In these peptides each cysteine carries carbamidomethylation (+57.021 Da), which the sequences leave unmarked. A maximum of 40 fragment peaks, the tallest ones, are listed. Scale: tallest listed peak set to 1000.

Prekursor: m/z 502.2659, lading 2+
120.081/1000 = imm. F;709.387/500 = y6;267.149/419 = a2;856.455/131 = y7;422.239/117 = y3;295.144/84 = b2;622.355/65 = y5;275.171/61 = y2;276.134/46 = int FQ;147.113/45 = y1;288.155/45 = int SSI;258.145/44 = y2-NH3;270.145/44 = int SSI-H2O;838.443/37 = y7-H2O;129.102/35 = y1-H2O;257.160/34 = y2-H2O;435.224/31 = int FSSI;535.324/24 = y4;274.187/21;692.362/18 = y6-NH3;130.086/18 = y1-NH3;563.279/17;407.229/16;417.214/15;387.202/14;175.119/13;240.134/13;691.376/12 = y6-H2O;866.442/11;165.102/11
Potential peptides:
- FFSSIFQK (confidence 99%)
Modified residues: none
Monoisotopic mass: 1002.5175 Da
Explained intensity: 96%
Cleavages seen: 7 of 7
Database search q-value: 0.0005
Measured neutral mass: 1002.517 Da

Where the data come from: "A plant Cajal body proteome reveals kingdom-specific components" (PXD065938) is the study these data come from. The sample was sourced from Nicotiana benthamiana. Sample details: material: leaf nuclear fractions and isolated Cajal bodies; extract: fluorescence-activated sorted nuclei and particles, crosslink reversed; method: label-free, Orbitrap Exploris 480, top20 HCD; pooled peak list. The peptides come from proteins digested with trypsin. These are deconvoluted peaks, so an ion of higher charge, the precursor included, can appear at its 1+ m/z.